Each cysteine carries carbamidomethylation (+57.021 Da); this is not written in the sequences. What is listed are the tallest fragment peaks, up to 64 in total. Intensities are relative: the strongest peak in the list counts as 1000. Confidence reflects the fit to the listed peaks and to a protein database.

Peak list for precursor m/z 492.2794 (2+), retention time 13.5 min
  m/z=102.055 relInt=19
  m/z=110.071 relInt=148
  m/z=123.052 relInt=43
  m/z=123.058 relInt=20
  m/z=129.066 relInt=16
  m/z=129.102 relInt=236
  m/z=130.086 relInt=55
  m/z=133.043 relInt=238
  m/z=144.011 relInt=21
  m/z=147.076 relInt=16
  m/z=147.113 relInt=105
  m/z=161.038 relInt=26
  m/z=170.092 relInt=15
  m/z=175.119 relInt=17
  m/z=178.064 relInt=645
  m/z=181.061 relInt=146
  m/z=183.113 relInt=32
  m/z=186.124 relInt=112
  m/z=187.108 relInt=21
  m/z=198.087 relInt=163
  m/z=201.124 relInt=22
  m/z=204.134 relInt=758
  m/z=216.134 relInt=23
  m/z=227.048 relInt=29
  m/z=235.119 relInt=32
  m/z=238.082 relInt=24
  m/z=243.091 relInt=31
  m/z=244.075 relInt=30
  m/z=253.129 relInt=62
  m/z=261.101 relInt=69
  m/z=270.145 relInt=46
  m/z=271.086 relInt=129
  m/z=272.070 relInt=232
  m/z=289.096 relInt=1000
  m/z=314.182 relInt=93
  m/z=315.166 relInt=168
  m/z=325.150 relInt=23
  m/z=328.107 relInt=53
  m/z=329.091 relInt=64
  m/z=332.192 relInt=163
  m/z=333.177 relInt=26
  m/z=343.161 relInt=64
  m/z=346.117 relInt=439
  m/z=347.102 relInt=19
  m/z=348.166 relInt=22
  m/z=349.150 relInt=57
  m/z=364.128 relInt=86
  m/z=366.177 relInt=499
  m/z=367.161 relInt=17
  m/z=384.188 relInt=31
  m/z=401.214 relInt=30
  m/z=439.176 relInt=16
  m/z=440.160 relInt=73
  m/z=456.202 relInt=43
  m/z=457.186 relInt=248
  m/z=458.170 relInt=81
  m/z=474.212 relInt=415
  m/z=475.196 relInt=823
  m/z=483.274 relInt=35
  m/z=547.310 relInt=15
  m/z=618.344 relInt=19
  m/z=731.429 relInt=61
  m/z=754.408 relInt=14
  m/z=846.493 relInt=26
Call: H(+15.99)VLATLEGK
Match probability: 0.25
Other candidates: H(+15.99)VLATLGEK, 0.05; anything else, 0.70
The order of two neighbouring residues is in doubt.
Neutral mass: 982.544 Da
Identified fragments (first sequence):
ion	m/z
y1	147.11
y2	204.13
y3	333.18
y5	547.31
y6	618.34
y7	731.43
b2	253.13
y1-H2O	129.10
y1-NH3	130.09
y2-H2O	186.12
y2-NH3	187.11
y3-H2O	315.17
b2-H2O	235.12
precursor-H2O^2	483.27
imm(E)	102.06
imm(H)	110.07

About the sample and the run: Material from Homo sapiens was analysed. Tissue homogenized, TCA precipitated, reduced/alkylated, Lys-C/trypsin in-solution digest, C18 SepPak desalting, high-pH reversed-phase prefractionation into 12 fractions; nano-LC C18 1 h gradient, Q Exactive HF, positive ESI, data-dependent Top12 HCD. Sample conditions: material: right atrium biopsy; clinical group: mitral valve regurgitation; fraction: 11. enzyme=trypsin. Fragmentation was carried out by HCD.